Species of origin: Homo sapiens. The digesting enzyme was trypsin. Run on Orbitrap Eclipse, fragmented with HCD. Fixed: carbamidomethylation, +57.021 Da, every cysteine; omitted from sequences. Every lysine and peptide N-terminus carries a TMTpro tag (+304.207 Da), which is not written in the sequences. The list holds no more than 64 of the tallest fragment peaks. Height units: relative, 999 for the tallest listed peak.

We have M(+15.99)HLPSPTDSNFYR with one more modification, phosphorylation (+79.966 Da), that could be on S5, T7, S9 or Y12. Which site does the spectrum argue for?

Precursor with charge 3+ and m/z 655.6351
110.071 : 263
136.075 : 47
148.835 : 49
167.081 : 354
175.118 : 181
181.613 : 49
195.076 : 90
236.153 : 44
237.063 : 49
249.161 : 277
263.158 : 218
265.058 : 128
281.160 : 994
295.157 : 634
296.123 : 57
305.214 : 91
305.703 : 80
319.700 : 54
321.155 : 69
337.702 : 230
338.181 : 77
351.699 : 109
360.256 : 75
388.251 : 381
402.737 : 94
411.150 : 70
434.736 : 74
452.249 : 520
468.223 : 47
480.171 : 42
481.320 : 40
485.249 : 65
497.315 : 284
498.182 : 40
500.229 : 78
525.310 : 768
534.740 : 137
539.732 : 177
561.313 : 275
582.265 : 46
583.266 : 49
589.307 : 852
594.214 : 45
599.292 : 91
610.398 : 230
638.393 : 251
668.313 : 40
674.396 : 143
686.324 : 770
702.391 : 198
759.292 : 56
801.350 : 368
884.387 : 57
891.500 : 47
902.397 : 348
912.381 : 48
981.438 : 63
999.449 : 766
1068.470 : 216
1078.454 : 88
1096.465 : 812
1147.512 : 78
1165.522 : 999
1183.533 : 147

What is seen for y(8)++ at 500.229, y(7) at 902.397 and y(8) at 999.449 fits S5 and does not fit T7. y(5) at 686.324, y(6) at 801.350 and y(8) at 999.449 can be explained by S5 but not by S9. On the basis of y(5) at 686.324, y(6) at 801.350 and y(8) at 999.449, the site that fits is S5, not Y12. Answer: S5 (M(+15.99)HLPS(+79.97)PTDSNFYR).

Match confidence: 99%
Peak identities: 175.118 [y(1) +R]; 338.181 [y(2) +Y]; 485.249 [y(3) +F]; 599.292 [y(4) +N]; 686.324 [y(5) +S]; 801.350 [y(6) +D]; 902.397 [y(7) +T]; 999.449 [y(8) +P]; 500.229 [y(8)++]; 452.249 [b(1) +M(+15.99)]; 589.307 [b(2) +H]; 295.157 [b(2)++]; 702.391 [b(3) +L]; 351.699 [b(3)++]; 321.155 [y(2)-NH3]; 468.223 [y(3)-NH3]; 582.265 [y(4)-NH3]; 668.313 [y(5)-H2O]; 884.387 [y(7)-H2O]; 981.438 [y(8)-H2O]; 1068.470 [y(9)-H3PO4]; 534.740 [y(9)-H3PO4++]; 1165.522 [y(10)-H3PO4]; 583.266 [y(10)-H3PO4++]; 525.310 [b(2)-CH4SO]; 638.393 [b(3)-CH4SO]; 434.736 [b(5)-H3PO4++]; 561.313 [a(2)]; 674.396 [a(3)]; 237.063 [int PS(+79.97)-CO]; 265.058 [int PS(+79.97)]; 110.071 [immonium H]; 136.075 [immonium Y]; 305.214 [cleaved tag]